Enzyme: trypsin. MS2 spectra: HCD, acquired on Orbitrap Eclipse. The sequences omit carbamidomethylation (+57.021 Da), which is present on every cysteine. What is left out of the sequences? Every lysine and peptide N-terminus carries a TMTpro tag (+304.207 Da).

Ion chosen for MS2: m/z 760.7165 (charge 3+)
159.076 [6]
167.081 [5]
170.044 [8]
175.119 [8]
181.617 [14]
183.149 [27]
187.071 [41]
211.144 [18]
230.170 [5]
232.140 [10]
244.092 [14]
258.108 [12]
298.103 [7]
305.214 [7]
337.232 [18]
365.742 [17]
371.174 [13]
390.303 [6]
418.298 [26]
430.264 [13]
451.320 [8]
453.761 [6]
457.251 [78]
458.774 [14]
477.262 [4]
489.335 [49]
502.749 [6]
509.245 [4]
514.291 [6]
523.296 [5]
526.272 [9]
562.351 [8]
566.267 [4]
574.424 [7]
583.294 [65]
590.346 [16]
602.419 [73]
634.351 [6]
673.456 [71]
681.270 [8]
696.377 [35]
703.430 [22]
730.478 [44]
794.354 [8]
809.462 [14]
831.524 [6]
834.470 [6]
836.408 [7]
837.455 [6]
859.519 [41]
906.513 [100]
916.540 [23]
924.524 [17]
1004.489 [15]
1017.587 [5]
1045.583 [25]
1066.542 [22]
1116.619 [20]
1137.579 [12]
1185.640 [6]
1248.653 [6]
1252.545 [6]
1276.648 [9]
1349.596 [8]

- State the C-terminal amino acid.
  The residue is arginine (R).

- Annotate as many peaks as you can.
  {"175.12": "y1+ +R", "232.14": "y2+ +G", "457.25": "y5+ +PGA", "681.27": "y7+ +GS(ph)", "794.35": "y8+ +L", "1004.49": "y10+ +PL", "502.75": "y10++", "418.30": "b1+ +L", "489.34": "b2+ +A", "602.42": "b3+ +L", "673.46": "b4+ +A", "730.48": "b5+ +G", "859.52": "b6+ +E", "916.54": "b7+ +G", "1045.58": "b8+ +E", "1116.62": "b9+ +A", "1276.65": "b10+ +C", "526.27": "y6-H3PO4+", "583.29": "y7-H3PO4+", "696.38": "y8-H3PO4+", "809.46": "y9-H3PO4+", "906.51": "y10-H3PO4+", "453.76": "y10-H3PO4++", "1066.54": "y11-H3PO4+", "1137.58": "y12-H3PO4+", "390.30": "a1+", "574.42": "a3+", "831.52": "a6+", "1017.59": "a8+", "1248.65": "a10+", "159.08": "int GE-CO", "183.15": "int PL-CO", "187.07": "int GE", "211.14": "int PL", "244.09": "int GEG", "258.11": "int AGE", "371.17": "int CPL", "305.21": "tag ion"}

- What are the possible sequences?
  LALAGEGEACPLLGS(ph)PGAGR
Match probability: 99%